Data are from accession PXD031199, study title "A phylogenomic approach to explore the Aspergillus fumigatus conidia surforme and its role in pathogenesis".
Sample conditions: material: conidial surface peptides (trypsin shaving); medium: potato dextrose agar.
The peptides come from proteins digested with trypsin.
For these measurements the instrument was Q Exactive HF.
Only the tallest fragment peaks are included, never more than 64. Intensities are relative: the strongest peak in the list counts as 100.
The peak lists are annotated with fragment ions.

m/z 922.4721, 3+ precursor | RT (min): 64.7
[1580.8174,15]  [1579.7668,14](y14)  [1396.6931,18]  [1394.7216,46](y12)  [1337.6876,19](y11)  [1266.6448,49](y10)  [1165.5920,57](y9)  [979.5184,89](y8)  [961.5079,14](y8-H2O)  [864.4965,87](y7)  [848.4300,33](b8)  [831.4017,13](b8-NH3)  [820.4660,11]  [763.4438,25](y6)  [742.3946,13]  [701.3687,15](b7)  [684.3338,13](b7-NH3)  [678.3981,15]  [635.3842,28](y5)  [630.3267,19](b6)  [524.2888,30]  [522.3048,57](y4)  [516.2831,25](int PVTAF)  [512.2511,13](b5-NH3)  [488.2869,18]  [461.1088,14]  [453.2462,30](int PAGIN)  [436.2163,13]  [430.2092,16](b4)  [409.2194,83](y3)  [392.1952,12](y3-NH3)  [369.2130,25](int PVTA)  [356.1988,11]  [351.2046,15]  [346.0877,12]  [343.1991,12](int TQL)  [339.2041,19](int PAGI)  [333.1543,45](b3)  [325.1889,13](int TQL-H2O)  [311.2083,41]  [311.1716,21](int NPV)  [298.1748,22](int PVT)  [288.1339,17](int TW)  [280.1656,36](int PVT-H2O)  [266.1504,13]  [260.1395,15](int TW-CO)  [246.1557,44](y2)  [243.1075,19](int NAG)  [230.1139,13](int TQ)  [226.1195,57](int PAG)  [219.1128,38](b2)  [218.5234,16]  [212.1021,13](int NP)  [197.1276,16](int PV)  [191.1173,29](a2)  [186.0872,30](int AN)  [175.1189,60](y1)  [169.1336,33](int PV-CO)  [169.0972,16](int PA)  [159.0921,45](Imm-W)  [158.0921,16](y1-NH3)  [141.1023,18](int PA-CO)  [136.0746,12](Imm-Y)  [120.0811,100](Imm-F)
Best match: FANPVTAFPAGINAGATWDTQLLYAR [0.99]
Modified residues: none
Matched intensity: 86%
Cleavages seen: 19 of 25
Precursor neutral mass: 2764.394 Da